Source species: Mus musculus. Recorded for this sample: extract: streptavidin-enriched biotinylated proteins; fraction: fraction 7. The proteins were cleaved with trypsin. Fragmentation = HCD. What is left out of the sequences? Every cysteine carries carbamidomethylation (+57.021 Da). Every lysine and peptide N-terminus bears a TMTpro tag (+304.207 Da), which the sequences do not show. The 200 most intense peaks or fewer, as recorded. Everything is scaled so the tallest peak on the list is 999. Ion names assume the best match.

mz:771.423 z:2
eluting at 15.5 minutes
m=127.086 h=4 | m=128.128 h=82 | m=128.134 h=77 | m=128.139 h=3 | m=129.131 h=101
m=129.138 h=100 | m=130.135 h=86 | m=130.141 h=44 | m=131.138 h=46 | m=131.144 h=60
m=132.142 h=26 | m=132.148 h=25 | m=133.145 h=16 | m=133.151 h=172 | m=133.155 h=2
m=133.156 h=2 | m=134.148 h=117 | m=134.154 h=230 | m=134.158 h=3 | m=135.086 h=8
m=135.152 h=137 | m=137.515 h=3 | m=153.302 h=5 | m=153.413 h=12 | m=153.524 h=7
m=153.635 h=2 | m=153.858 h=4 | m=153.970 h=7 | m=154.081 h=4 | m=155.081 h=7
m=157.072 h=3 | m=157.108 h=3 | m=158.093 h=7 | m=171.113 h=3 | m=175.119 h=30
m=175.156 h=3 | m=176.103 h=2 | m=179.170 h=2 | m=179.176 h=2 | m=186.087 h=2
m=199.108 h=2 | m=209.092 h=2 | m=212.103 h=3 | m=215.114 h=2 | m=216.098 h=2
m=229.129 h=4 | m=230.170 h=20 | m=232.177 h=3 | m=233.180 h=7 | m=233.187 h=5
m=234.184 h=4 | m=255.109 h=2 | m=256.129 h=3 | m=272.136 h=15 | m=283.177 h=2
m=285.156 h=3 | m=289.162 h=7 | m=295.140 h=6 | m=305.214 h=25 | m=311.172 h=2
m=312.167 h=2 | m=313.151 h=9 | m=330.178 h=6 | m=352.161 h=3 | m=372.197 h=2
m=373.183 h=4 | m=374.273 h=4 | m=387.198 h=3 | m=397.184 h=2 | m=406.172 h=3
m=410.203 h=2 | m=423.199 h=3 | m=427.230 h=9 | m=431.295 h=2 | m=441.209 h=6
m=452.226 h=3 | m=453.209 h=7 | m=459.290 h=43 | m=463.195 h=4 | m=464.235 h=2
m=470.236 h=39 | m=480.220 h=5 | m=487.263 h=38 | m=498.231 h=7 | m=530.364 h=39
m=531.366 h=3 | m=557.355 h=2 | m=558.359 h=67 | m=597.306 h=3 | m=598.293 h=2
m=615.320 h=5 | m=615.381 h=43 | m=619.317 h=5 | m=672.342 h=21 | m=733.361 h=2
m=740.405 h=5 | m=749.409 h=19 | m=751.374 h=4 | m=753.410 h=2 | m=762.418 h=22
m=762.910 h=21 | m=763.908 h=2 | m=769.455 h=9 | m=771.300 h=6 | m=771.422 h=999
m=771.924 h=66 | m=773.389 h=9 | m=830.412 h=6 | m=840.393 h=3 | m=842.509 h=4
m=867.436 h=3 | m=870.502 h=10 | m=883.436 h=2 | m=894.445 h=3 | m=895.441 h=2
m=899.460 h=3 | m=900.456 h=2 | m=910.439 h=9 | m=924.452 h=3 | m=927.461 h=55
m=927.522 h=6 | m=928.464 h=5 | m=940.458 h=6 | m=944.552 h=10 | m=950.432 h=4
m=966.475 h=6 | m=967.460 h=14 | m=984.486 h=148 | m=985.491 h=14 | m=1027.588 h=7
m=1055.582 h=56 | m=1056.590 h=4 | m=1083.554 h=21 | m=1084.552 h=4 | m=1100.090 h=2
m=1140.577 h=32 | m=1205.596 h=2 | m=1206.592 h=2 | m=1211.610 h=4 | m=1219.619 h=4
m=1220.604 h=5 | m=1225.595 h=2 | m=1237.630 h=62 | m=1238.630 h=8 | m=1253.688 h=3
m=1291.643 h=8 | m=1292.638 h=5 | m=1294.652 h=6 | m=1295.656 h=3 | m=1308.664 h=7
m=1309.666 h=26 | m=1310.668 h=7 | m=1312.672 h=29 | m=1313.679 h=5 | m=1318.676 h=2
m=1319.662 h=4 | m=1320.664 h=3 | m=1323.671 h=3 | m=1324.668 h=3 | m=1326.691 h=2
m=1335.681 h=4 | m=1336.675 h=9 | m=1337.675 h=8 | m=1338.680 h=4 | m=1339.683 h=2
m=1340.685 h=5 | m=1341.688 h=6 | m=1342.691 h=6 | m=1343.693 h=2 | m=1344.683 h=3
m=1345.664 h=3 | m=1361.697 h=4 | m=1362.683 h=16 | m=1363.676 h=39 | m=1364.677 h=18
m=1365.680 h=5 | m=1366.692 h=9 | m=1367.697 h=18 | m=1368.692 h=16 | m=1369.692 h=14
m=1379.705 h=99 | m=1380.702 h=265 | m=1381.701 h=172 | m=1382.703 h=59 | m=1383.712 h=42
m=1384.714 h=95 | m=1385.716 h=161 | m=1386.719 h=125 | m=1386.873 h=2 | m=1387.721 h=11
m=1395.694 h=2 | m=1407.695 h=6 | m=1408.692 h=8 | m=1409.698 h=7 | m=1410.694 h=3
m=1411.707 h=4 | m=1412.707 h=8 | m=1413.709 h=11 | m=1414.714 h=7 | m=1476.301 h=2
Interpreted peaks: y1 +R = 175.119, y2 +N = 289.162, y4 +PT = 487.263, y5 +Q = 615.320, y6 +G = 672.342, y7 +T = 773.389, y7²⁺ = 387.198, y8 +G = 830.412, y9 +P = 927.461, y9²⁺ = 464.235, y10 +G = 984.486, y11 +V = 1083.554, y12 +G = 1140.577, b2 +PG = 459.290, b3 +V = 558.359, b4 +G = 615.381, b6 +PG = 769.455, b7 +T = 870.502, b8 +G = 927.522, b9 +Q = 1055.582, b11 +PT = 1253.688, y1-H2O = 157.108, y1-NH3 = 158.093, y2-NH3 = 272.136, y3-H2O = 372.197, y3-NH3 = 373.183, y4-NH3 = 470.236, y5-H2O = 597.306, y5-NH3 = 598.293, y9-NH3 = 910.439, y10-H2O = 966.475, y10-NH3 = 967.460, a1 = 374.273, a2 = 431.295, a3 = 530.364, a7 = 842.509, a9 = 1027.588, precursor-H2O²⁺ = 762.418, precursor-NH3²⁺ = 762.910, precursor²⁺ = 771.422, int(GP-CO) = 127.086, int(GP) = 155.081, int(PT-CO) = 171.113, int(GQ) = 186.087, int(PT) = 199.108, int(GPG) = 212.103, int(TN) = 216.098, int(PGT) = 256.129, int(PTN-H2O) = 295.140, int(GVGP) = 311.172, int(PTN) = 313.151, int(QPTN) = 441.209, cleaved tag = 305.214, reporter = 128.128, reporter = 128.134, reporter = 128.139, reporter = 129.131, reporter = 129.138, reporter = 130.135, reporter = 130.141, reporter = 131.138, reporter = 131.144, reporter = 132.142, reporter = 132.148, reporter = 133.145, reporter = 133.151, reporter = 133.155, reporter = 133.156, reporter = 134.148, reporter = 134.154, reporter = 134.158, reporter = 135.152, a3 13C = 531.366, precursor²⁺ 13C = 771.924, y9 13C = 928.464, y10 13C = 985.491, b9 13C = 1056.590, y11 13C = 1084.552
Peptide candidates: {"PGVGPGTGQPTNR": "99%"}
Mods: only the fixed ones; Monoisotopic mass: 1540.8282 Da; Explained intensity: 65%; Source protein: Chondroitin sulfate proteoglycan 5 (Cspg5, Q71M36); Organism: Mus musculus